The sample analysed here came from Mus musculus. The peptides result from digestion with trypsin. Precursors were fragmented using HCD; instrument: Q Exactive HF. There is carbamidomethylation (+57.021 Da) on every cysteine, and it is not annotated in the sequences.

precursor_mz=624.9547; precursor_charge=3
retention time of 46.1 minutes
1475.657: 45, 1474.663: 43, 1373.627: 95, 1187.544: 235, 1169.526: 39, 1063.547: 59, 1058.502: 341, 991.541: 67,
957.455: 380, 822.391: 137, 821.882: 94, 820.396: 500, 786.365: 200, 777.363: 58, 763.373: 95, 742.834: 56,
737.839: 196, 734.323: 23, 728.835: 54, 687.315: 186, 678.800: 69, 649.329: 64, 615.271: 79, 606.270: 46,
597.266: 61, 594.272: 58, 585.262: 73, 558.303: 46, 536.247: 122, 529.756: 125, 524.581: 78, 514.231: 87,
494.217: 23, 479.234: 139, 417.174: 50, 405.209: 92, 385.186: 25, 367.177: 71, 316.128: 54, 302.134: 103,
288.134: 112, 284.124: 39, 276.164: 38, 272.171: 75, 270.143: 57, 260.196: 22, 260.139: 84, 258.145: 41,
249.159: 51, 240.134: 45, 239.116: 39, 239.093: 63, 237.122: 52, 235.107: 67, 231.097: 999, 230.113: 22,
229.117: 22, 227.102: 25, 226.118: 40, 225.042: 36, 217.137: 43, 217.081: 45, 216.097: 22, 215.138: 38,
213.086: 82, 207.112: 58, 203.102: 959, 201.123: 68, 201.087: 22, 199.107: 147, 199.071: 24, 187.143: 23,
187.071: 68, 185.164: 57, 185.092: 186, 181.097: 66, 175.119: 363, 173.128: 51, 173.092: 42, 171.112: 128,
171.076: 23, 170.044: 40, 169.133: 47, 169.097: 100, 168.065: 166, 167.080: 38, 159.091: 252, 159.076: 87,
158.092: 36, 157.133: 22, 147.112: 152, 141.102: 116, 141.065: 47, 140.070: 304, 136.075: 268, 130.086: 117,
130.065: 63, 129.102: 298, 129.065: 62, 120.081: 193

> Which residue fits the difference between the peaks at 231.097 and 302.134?
The gap is 71.037, which matches alanine (A), residue mass 71.037.

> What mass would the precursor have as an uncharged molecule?
1871.842 Da; that is (m/z − 1.00728) times 3.

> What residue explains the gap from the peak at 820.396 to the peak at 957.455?
Gap of 137.059 observed, consistent with residue mass 137.059 for histidine (H).

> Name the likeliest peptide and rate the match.
1. TEAPTWETHGNLMTER (prob. 0.99)

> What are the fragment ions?
internal AP-28 = 141.102, y1-17 = 158.092, immonium W = 159.091, internal AP = 169.097, internal PT-28 = 171.112, internal EA-28 = 173.092, y1 = 175.119, internal PT-18 = 181.097, internal PT = 199.107, internal EA = 201.087, a2 = 203.102, b2-18 = 213.086, b2 = 231.097, internal TW-28 = 260.139, internal APT = 270.143, b3-18 = 284.124, internal TW = 288.134, b3 = 302.134, internal WE = 316.128, internal PTW-18 = 367.177, internal PTW = 385.186, y3 = 405.209, internal TWE = 417.174, y8^2 = 479.234, internal PTWE = 514.231, y13^3 = 524.581, y9^2 = 529.756, y4 = 536.247, y10^2 = 594.272, y5 = 649.329, y11-17^2 = 678.800, y11^2 = 687.315, y12-18^2 = 728.835, y12^2 = 737.839, y6 = 763.373, y13-18^2 = 777.363, y13^2 = 786.365, y7 = 820.396, y14^2 = 821.882, y8 = 957.455, y9 = 1058.502, y10-18 = 1169.526, y10 = 1187.544, y11 = 1373.627, y12 = 1474.663, y12+i = 1475.657